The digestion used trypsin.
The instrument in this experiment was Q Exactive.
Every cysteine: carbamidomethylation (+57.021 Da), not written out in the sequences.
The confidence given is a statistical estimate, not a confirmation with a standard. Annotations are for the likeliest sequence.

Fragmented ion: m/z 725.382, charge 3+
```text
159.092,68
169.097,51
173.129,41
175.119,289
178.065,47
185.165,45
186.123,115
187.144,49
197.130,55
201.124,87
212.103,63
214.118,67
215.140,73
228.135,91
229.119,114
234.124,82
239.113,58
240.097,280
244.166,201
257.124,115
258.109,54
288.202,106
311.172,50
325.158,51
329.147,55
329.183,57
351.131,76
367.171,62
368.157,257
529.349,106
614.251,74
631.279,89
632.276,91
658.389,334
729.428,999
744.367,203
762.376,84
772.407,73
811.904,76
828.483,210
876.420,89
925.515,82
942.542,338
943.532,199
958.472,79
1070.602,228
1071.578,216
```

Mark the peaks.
[(175.12, "y1"), (186.12, "internal NV-CO"), (187.14, "internal TL-CO"), (197.13, "internal TL-H2O"), (201.12, "internal VE-CO"), (214.12, "internal NV"), (215.14, "internal TL"), (228.14, "internal LN"), (229.12, "internal VE"), (239.11, "b2-H2O"), (240.10, "b2-NH3"), (257.12, "b2"), (258.11, "internal EQ"), (288.20, "y2"), (311.17, "internal TLN-H2O"), (329.15, "internal AEQ"), (329.18, "internal TLN"), (367.17, "b3-H2O"), (368.16, "b3-NH3"), (529.35, "y4"), (631.28, "b5-H2O"), (632.28, "b5-NH3"), (658.39, "y5"), (729.43, "y6"), (744.37, "b6-H2O"), (762.38, "b6"), (828.48, "y7"), (876.42, "b7"), (925.52, "y8-NH3"), (942.54, "y8"), (958.47, "b8-NH3"), (1070.60, "y9")]

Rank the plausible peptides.
- QQQYTLNVEQNVAEQLLR	99%

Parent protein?
Dynactin associated protein (Dynap, Q9D7M5), residues 5 to 22; number of other genes with the same peptide: 1.

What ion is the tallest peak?
The identity of the m/z 729.428 peak is y6: the last 6 residues (AEQLLR), charge 1+.

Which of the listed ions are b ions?
b2, b6 and b7.